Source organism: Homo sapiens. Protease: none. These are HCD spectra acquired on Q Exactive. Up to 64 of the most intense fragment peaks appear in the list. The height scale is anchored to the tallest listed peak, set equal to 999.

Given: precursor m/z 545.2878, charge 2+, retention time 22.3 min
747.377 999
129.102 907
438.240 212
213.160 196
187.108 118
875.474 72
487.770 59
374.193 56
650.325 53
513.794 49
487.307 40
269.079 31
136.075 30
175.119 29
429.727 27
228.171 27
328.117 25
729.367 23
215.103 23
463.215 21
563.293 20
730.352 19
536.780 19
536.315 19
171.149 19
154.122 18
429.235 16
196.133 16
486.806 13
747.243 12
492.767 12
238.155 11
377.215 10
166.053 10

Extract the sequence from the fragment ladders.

A neutral mass of 1088.561 Da follows from the precursor at m/z 545.2878 with charge 2+.

The y ions, taken from the C-terminus, build up from water plus a proton (19.018):
y1 175.119: +156.101 = R
y3 377.215: +202.096 = possibly A + M, or C + V, or T + T (order not shown)
y4 563.293: +186.078 = W
y5 650.325: +87.032 = S
y6 747.377: +97.052 = P
y7 875.474: +128.097 = K
MH+ - last y ion: 214.09 = possibly D + V (order not shown)

The steps fix [214.09 Da]KPSW[202.096 Da]R, where a mass stands for residues that they leave open.

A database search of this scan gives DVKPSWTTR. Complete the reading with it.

214.09: DV, 214.095 by calculation
202.096: TT, 202.095 by calculation
Its calculated mass is 1088.561 Da, and the precursor gives 1088.561.

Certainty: 99%
Matched peaks: 175.119 = y1, 377.215 = y3, 563.293 = y4, 650.325 = y5, 747.377 = y6, 374.193 = y6^2, 875.474 = y7, 438.240 = y7^2, 487.770 = y8^2, 215.103 = b2, 729.367 = y6-18, 730.352 = y6-17, 429.235 = y7-18^2, 429.727 = y7-17^2, 187.108 = a2, 228.171 = internal VK